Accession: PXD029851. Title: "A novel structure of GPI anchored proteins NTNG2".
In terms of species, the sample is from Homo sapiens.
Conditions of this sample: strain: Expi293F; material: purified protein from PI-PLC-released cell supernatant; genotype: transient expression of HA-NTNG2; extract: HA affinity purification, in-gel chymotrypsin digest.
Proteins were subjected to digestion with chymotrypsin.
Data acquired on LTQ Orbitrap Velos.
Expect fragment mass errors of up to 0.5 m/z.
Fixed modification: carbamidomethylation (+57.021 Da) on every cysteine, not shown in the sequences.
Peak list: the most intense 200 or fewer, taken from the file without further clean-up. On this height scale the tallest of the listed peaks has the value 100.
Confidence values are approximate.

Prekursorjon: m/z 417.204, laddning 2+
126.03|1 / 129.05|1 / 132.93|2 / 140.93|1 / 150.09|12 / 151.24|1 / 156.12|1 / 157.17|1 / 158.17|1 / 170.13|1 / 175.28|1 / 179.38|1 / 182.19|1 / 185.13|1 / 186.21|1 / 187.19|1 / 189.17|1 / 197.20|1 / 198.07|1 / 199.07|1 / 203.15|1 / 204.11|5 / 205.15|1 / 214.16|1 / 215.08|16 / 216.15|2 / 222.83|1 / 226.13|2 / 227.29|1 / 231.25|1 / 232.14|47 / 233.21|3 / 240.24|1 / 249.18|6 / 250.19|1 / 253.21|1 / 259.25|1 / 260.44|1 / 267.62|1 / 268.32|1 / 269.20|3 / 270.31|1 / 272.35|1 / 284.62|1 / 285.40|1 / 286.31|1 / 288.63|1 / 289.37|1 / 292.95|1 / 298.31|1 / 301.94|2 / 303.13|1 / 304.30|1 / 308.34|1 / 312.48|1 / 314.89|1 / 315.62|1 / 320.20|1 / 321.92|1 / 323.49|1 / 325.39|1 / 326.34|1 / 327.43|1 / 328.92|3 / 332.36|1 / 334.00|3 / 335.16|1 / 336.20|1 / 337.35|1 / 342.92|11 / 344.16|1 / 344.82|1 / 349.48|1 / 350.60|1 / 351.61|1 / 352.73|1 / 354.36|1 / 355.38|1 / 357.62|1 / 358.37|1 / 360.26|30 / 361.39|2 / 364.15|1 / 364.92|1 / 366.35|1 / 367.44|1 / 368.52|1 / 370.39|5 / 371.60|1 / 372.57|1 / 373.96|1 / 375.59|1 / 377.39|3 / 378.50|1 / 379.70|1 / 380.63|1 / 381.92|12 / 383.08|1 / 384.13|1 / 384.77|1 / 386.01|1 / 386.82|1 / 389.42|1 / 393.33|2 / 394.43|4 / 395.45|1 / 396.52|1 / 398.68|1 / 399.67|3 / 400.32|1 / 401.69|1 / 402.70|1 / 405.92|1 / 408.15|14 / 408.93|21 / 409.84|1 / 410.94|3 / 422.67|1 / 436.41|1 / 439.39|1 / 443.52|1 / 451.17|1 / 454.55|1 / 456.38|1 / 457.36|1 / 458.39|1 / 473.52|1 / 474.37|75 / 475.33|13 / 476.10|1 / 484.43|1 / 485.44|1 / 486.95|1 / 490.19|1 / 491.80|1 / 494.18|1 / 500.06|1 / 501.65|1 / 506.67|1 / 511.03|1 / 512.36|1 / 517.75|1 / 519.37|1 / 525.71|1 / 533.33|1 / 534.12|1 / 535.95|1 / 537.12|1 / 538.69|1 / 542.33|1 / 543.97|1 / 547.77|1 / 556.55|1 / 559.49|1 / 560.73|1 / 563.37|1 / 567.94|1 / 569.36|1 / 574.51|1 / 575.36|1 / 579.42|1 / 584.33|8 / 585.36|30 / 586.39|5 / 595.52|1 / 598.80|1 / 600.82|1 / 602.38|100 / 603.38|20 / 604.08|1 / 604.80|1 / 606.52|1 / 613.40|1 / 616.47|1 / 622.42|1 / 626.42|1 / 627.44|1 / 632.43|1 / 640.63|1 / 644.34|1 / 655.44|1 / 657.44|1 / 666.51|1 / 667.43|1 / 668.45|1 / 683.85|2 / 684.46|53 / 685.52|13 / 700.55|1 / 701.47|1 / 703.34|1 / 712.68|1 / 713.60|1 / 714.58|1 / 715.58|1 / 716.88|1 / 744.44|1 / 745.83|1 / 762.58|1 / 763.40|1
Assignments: 150.09 is y1+, 249.18 is y2+, 377.39 is y3+, 474.37 is y4+, 602.38 is y5+, 301.94 is y5++, 381.92 is y6++, 232.14 is b2+, 585.36 is b5+, 684.46 is b6+, 342.92 is b6++, 584.33 is y5-H2O+, 215.08 is b2-NH3+, 204.11 is a2+, 360.26 is b3+ or y3-NH3+, 408.15 is precursor-H2O++, 378.50 is y3+ iso1, 475.33 is y4+ iso1, 586.39 is b5+ iso1, 603.38 is y5+ iso1, 685.52 is b6+ iso1
ID: ACQPKVM 0.99
Mods: only the fixed ones | Formula: C34H60N10O10S2 | Explained intensity: 78% | Protein: Netrin-G2 (NTNG2, Q96CW9) | Location: 38-44 | Protein's organism: Homo sapiens | Peptide ends: one end was not made by the enzyme | Stretches of unproven order: none